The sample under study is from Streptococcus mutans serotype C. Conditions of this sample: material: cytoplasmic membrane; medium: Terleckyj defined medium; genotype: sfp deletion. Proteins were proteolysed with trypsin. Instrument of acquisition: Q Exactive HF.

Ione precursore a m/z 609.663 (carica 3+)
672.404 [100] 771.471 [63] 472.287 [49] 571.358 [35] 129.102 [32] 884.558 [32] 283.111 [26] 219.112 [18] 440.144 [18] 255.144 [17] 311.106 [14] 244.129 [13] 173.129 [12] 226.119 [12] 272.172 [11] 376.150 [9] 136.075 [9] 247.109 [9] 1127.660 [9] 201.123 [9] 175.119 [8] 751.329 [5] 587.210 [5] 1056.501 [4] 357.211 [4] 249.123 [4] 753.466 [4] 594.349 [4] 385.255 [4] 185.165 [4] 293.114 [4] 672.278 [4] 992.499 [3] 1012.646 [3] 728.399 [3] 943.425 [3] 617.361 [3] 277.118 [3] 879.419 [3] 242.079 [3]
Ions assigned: 175.12 = y1 | 272.17 = y2 | 385.26 = y3 | 472.29 = y4 | 571.36 = y5 | 672.40 = y6 | 771.47 = y7 | 884.56 = y8 | 1012.65 = y9 | 1127.66 = y10 | 311.11 = b2 | 440.14 = b3 | 587.21 = b4 | 943.43 = b7 | 1056.50 = b8 | 255.14 = y2-NH3 | 753.47 = y7-H2O | 247.11 = b2-CH4SO | 376.15 = b3-CH4SO | 751.33 = b6-CH4SO | 879.42 = b7-CH4SO | 283.11 = a2 | 173.13 = int. VT-CO | 201.12 = int. VT | 244.13 = int. DK | 249.12 = int. EF-CO | 277.12 = int. EF | 293.11 = int. YE | 357.21 = int. LDK | 136.08 = imm. Y
Ranked matches:
#1 M[+15.9949]YEFLDKLVTVSLPR	99%
Elemental formula: C84H135N19O24S
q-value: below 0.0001
Taxon: Streptococcus mutans